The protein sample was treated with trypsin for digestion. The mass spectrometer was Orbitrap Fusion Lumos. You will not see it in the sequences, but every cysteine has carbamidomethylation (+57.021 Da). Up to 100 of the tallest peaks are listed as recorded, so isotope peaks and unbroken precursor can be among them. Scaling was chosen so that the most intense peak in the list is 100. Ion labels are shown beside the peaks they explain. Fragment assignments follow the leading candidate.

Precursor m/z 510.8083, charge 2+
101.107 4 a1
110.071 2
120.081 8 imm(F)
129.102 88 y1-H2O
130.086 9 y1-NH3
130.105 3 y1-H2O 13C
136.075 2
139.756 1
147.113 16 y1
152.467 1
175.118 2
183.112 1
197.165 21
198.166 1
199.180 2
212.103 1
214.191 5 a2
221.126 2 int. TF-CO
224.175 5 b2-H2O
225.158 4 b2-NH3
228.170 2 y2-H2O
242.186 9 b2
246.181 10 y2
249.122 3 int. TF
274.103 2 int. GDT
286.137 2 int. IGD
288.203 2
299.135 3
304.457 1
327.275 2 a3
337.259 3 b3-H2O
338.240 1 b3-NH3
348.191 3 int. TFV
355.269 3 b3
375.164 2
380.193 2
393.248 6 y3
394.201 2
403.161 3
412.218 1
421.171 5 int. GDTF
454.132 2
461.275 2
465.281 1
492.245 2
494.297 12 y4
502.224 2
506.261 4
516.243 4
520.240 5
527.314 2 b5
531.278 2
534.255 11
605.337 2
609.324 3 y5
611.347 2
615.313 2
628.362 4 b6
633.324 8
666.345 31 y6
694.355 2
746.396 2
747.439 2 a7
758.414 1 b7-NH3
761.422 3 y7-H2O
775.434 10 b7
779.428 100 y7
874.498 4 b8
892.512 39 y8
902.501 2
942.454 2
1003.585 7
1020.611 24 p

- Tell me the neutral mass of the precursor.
  Neutral mass = 2 × (m/z − 1.00728) = 1019.602 Da.

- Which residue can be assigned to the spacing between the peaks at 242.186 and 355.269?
  For a gap of 113.083, the match is leucine or isoleucine (L/I), with residue mass 113.084.

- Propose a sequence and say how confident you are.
  KIIGDTFVK, 0.99

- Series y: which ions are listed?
  y1, y2, y3, y4, y5, y6, y7 and y8.